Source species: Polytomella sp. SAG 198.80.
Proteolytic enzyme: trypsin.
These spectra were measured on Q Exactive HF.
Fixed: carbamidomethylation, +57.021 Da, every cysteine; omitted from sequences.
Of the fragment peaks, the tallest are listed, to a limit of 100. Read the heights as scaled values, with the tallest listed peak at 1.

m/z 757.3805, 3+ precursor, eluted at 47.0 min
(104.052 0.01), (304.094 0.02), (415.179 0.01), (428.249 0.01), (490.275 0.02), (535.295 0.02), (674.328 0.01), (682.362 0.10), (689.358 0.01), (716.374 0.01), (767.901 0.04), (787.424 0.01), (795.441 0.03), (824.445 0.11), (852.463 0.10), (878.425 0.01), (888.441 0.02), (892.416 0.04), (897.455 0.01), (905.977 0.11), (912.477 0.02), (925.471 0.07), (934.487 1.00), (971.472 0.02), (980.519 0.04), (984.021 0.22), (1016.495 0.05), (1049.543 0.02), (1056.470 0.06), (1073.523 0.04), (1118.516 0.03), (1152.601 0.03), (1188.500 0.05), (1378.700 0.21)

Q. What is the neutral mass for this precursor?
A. The calculation (m/z − 1.00728) × 3 returns 2269.120 Da.

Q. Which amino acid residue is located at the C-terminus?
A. Arginine (R).

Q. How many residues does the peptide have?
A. It contains 20 residues.

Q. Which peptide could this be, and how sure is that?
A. GDMVGYLRPETAQGIFVNFR
Confidence in the match: near certain
Other contenders: nothing close

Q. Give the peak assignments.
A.
* 104.052 = imm M
* 304.094 = b3
* 490.275 = internal GYLR
* 535.295 = y4
* 682.362 = y5
* 767.901 = y13 2+
* 795.441 = y6
* 824.445 = y14 2+
* 852.463 = y7
* 892.416 = b8
* 897.455 = y15-NH3 2+
* 905.977 = y15 2+
* 925.471 = y16-H2O 2+
* 934.487 = y16 2+
* 971.472 = b9-H2O
* 980.519 = y8
* 984.021 = y17 2+
* 1049.543 = y18 2+
* 1118.516 = b10
* 1152.601 = y10
* 1378.700 = y12